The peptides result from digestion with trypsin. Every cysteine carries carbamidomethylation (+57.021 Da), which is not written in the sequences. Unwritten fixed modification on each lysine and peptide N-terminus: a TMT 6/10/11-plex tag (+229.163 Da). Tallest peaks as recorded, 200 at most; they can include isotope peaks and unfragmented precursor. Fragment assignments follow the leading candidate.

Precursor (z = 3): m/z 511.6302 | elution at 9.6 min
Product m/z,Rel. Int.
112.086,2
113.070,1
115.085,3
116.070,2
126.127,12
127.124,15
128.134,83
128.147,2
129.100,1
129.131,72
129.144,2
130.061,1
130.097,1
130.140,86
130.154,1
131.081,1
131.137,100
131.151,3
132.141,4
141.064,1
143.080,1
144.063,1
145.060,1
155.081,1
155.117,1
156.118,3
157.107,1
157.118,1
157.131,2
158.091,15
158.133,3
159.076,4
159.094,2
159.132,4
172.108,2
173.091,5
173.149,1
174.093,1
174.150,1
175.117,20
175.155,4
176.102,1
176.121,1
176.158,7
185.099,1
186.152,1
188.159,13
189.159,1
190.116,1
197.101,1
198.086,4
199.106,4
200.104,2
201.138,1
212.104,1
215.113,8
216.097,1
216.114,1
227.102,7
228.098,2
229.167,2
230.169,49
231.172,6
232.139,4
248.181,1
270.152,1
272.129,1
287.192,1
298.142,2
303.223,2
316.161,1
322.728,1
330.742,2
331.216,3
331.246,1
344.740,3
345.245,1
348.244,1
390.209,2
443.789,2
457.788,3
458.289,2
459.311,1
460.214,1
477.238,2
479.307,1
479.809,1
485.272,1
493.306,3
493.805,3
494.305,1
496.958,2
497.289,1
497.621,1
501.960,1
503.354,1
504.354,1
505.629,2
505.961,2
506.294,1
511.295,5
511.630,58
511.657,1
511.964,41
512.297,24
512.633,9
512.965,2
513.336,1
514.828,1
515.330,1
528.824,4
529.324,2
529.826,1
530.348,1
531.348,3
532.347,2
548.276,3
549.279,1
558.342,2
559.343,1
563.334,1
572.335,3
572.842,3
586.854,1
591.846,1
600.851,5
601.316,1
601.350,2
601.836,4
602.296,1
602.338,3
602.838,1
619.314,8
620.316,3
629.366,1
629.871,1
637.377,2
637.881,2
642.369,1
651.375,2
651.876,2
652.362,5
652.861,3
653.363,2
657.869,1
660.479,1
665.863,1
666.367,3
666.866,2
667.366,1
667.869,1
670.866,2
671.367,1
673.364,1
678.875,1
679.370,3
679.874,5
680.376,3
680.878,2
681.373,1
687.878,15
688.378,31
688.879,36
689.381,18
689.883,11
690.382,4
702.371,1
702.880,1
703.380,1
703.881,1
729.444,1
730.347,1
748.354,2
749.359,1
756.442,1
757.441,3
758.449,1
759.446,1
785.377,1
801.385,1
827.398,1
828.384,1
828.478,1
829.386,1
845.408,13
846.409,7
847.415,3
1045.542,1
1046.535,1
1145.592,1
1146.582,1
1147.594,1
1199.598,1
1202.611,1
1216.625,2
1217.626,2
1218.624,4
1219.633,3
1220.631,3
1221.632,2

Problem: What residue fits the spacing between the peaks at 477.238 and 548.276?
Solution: gap=71.038; residue=alanine (A); residue mass=71.037

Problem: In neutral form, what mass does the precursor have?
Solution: 1531.869 Da, obtained as 3 × (m/z − 1.00728).

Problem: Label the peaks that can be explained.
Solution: y1 = 175.117 | y2 = 232.139 | y4 = 390.209 | y5 = 477.238 | y6 = 548.276 | y7 = 619.314 | y8 = 748.354 | y9 = 845.408 | y10(2+) = 601.836 | b1 = 331.216 | b2(2+) = 344.740 | b4(2+) = 457.788 | b5(2+) = 493.306 | b6(2+) = 528.824 | b7(2+) = 572.335 | b8(2+) = 600.851 | b9(2+) = 651.375 | y1-18 = 157.107 | y1-17 = 158.091 | y2-17 = 215.113 | y3-17 = 316.161 | y5-17 = 460.214 | y8-18 = 730.347 | y9-18 = 827.398 | y9-17 = 828.384 | b7-18(2+) = 563.334 | b8-18(2+) = 591.846 | b9-18(2+) = 642.369 | a1 = 303.223 | a2 = 660.479 | p-18(3+) = 505.629 | p(3+) = 511.630 | int ASG-18 = 198.086 | int ASG = 216.097 | immonium R-17 = 112.086 | intact tag = 230.169 | tag reporter = 126.127 | tag reporter = 127.124 | tag reporter = 128.134 | tag reporter = 129.131 | tag reporter = 129.144 | tag reporter = 130.140 | tag reporter = 131.137 | tag reporter = 131.151 | tag reporter+i = 132.141 | y1-17+i = 159.094 | y1+i = 176.121 | y2-17+i = 216.114 | intact tag+i = 231.172 | b2(2+)+i = 345.245 | b4(2+)+i = 458.289 | b5(2+)+i = 493.805 | b5(2+)+2i = 494.305 | p-18(3+)+i = 505.961 | p-18(3+)+2i = 506.294 | p(3+)+i = 511.964 | p(3+)+2i = 512.297 | p(3+)+3i = 512.633 | b6(2+)+i = 529.324 | b6(2+)+2i = 529.826 | y6+i = 549.279 | b7(2+)+i = 572.842 | b8(2+)+i = 601.350 | y10(2+)+i = 602.338 | y10(2+)+2i = 602.838 | y7+i = 620.316 | b9(2+)+i = 651.876 | y8+i = 749.359 | y9-17+i = 829.386 | y9+i = 846.409 | y9+2i = 847.415

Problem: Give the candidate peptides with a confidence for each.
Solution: TKPEAASGTGR (prob. 99%)